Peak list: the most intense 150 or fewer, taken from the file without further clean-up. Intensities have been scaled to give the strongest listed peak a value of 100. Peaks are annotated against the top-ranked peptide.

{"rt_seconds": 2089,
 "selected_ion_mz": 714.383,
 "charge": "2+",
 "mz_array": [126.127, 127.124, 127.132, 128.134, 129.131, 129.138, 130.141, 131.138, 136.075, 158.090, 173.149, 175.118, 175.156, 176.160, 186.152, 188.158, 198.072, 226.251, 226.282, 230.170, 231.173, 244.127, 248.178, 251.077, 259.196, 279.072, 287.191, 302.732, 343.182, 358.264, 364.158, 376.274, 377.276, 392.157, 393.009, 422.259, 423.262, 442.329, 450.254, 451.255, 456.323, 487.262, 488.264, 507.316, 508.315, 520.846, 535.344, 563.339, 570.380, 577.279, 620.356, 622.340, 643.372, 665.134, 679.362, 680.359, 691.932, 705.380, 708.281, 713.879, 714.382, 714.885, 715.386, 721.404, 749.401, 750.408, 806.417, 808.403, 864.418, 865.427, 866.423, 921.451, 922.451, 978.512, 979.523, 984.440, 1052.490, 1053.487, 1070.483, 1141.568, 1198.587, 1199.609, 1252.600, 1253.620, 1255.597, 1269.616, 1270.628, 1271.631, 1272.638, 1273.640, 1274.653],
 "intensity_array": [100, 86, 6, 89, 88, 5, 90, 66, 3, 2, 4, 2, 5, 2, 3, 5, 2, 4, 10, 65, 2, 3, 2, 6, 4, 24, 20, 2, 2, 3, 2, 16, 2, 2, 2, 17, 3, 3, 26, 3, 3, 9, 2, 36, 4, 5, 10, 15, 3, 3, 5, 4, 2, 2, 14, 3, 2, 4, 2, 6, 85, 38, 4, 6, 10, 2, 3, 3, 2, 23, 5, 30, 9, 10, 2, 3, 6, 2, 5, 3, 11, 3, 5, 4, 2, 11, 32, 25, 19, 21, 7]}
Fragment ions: {"376.274": "y_1 +K(tmt)", "507.316": "y_2 +M", "622.340": "y_3 +D", "679.362": "y_4 +G", "808.403": "y_5 +E", "865.427": "y_6 +G", "978.512": "y_7 +I", "1141.568": "y_8 +Y", "287.191": "b_1 +(tmt)-G", "450.254": "b_2 +Y", "563.339": "b_3 +I", "620.356": "b_4 +G", "749.401": "b_5 +E", "806.417": "b_6 +G", "921.451": "b_7 +D", "1052.490": "b_8 +M", "358.264": "y_1-H2O", "259.196": "a_1", "422.259": "a_2", "535.344": "a_3", "721.404": "a_5", "705.380": "parent-H2O^2", "714.382": "parent^2", "136.075": "imm Y", "230.170": "whole tag", "126.127": "tag reporter", "127.124": "tag reporter", "127.132": "tag reporter", "128.134": "tag reporter", "129.131": "tag reporter", "129.138": "tag reporter", "130.141": "tag reporter", "131.138": "tag reporter", "231.173": "whole tag M+1", "377.276": "y_1 M+1", "423.262": "a_2 M+1", "451.255": "b_2 M+1", "508.315": "y_2 M+1", "680.359": "y_4 M+1", "714.885": "parent^2 M+1", "715.386": "parent^2 M+2", "750.408": "b_5 M+1", "866.423": "y_6 M+1", "922.451": "b_7 M+1", "979.523": "y_7 M+1", "1053.487": "b_8 M+1"}
Call: (tmt)-GYIGEGDMK(tmt) (99%)
Observed mass: 1426.751 Da; Order taken from the database: none

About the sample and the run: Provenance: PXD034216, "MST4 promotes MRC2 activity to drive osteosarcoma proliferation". The sample material stems from Homo sapiens. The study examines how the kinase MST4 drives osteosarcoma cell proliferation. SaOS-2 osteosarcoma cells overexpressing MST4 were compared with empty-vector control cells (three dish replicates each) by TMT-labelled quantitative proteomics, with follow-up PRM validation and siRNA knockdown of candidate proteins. The peptides result from digestion with trypsin. Instrument used: Orbitrap Fusion. Fragmentation used: HCD.